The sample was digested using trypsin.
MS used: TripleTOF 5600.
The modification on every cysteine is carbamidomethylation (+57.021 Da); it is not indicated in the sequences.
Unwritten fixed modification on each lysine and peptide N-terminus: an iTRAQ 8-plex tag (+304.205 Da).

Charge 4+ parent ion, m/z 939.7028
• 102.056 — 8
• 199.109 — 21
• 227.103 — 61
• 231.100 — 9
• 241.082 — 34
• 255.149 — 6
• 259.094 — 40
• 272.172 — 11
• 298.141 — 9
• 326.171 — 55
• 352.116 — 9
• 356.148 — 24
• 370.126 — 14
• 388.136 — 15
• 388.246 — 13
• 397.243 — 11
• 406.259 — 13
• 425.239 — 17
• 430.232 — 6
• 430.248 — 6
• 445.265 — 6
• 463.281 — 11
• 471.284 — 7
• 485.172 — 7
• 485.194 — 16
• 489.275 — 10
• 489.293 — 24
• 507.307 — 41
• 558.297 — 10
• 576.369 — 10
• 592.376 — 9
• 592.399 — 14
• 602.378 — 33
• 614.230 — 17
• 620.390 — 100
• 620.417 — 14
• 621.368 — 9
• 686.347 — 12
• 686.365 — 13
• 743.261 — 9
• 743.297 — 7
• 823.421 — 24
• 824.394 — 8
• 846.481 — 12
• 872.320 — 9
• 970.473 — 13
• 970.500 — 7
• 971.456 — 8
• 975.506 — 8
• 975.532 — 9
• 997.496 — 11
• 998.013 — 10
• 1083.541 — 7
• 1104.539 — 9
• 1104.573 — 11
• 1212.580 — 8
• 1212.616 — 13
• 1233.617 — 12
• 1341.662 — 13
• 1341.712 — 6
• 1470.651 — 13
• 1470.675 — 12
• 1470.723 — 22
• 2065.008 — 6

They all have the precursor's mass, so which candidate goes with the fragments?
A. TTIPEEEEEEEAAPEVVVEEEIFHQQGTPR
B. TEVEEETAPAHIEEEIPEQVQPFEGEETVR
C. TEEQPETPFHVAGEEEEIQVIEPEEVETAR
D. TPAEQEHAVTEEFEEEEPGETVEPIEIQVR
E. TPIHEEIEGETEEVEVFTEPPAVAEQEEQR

A - TTIPEEEEEEEAAPEVVVEEEIFHQQGTPR. Matched b and y ions by option: 18 for A, 2 for B, 1 for C, 1 for D and 1 for E.

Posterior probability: 0.99
What each peak is: [(102.056, "immonium E"), (199.109, "int(TP)"), (227.103, "int(PE)"), (241.082, "int(EE-H2O)"), (255.149, "y2-NH3+"), (259.094, "int(EE)"), (272.172, "y2+"), (298.141, "int(APE)"), (326.171, "int(PEV)"), (370.126, "int(EEE-H2O)"), (388.136, "int(EEE)"), (406.259, "b1+"), (425.239, "int(PEVV)"), (430.248, "y4+"), (489.293, "b2-H2O+"), (507.307, "b2+"), (558.297, "y5+"), (592.399, "a3+"), (602.378, "b3-H2O+"), (614.230, "int(PEEEE)"), (620.390, "b3+"), (686.365, "y6+"), (823.421, "y7+"), (846.481, "b5+"), (970.473, "y8+"), (975.532, "b6+"), (997.496, "y17++"), (1104.573, "b7+"), (1212.616, "y10+"), (1233.617, "b8+"), (1341.662, "y11+"), (1470.675, "y12+"), (2065.008, "y18+")]